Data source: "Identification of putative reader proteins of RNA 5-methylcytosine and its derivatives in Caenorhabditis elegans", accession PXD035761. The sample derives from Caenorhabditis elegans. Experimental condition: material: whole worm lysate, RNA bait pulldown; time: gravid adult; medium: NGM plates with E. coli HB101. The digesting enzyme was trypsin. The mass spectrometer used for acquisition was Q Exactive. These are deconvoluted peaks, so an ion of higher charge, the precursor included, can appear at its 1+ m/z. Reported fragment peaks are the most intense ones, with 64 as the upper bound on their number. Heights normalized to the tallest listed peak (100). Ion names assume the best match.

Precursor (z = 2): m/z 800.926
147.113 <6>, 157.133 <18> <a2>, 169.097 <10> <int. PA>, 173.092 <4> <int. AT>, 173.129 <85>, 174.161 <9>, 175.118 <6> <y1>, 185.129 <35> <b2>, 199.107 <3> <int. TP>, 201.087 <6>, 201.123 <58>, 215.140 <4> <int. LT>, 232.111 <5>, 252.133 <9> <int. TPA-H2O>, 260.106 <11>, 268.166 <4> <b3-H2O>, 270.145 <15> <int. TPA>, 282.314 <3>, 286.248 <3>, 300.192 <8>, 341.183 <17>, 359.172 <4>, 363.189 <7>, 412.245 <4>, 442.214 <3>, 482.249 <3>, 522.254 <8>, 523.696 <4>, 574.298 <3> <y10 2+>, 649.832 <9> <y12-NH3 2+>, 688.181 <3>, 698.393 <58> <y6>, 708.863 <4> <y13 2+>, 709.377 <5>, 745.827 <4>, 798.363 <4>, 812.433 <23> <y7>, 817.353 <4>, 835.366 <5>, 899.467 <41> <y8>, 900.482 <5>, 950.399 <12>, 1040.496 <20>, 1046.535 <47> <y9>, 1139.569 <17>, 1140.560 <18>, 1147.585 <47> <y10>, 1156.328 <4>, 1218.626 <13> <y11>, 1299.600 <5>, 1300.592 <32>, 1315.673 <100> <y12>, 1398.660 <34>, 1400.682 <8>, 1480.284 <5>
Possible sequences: {"ALTPATFSNPNQLAR": "99%"}
Modifications: none; Elemental formula: C70H113N21O22; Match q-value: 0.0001; Source protein: RNA_ligase domain-containing protein (CELE_ZK287.7, Q23459); Protein positions: 36-50; Taxon: Caenorhabditis elegans; Measured neutral mass: 1599.837 Da; Order not fixed by the main ion series: A1-L2, P10-A14